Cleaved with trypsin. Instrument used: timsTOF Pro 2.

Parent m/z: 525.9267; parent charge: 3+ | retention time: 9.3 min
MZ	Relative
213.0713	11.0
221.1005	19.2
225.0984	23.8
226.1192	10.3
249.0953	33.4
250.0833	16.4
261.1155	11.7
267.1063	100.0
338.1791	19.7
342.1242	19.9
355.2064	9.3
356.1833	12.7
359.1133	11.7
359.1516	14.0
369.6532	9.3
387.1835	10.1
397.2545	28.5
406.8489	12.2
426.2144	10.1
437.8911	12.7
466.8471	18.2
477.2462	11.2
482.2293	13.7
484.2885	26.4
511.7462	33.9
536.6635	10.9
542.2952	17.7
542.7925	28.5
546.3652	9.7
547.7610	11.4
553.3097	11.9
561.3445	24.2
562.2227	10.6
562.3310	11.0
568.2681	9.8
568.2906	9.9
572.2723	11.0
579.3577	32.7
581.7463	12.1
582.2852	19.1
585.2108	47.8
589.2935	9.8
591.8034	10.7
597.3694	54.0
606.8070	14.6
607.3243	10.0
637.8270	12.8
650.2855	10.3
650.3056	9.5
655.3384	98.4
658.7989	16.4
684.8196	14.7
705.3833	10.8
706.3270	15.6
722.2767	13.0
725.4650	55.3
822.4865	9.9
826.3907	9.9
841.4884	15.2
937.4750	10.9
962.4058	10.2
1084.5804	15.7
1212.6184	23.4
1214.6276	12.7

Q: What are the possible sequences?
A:
#1 EHPEDQDKLSHLK - 99%

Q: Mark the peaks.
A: 225.0984 is int(SH), 249.0953 is b2-H2O+, 267.1063 is b2+, 338.1791 is int(LSH), 397.2545 is y3+, 484.2885 is y4+, 542.2952 is y9++, 579.3577 is y5-H2O+, 581.7463 is b10-NH3++, 585.2108 is int(PEDQD), 597.3694 is y5+, 606.8070 is y10++, 650.2855 is b11-NH3++, 655.3384 is y11++, 658.7989 is b11++, 706.3270 is b12-H2O++, 725.4650 is y6+, 822.4865 is y7-H2O+, 1212.6184 is y10+

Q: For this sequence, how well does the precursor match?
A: -6.7 ppm, based on a calculated m/z of 525.9302.

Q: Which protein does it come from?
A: Dedicator of cytokinesis protein 2 (Dock2, Q8C3J5), residues 1557 to 1569.